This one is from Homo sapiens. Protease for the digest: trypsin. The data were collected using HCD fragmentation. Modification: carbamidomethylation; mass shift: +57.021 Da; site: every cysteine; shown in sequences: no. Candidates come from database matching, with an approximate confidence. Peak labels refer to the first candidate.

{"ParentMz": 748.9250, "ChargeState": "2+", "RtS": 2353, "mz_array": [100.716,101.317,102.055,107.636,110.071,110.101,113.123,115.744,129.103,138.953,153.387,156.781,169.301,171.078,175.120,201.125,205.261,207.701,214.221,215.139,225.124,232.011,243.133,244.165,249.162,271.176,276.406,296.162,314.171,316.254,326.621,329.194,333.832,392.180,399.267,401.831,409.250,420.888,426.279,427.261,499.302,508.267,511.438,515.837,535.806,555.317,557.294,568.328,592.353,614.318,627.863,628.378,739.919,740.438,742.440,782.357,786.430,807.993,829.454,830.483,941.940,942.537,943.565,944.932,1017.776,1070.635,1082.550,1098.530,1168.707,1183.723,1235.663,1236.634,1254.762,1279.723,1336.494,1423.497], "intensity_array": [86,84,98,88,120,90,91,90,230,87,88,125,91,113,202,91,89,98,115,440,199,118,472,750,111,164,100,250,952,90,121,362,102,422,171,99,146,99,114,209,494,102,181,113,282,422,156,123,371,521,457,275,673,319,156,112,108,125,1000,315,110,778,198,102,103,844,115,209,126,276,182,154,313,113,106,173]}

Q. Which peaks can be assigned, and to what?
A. 102.055 -> a1, 175.120 -> y1, 201.125 -> internal IS, 215.139 -> a2, 225.124 -> b2-H2O, 243.133 -> b2, 296.162 -> b3-H2O, 314.171 -> b3, 329.194 -> y3, 409.250 -> b4-H2O, 427.261 -> b4, 499.302 -> y5, 535.806 -> y10++, 555.317 -> b5, 592.353 -> y11++, 614.318 -> y6, 627.863 -> y12++, 739.919 -> parent-H2O++, 829.454 -> y8, 942.537 -> y9

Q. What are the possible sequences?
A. {"ELAIQISKDGLPGR": "99%"}

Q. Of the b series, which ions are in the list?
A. b2, b3, b4 and b5.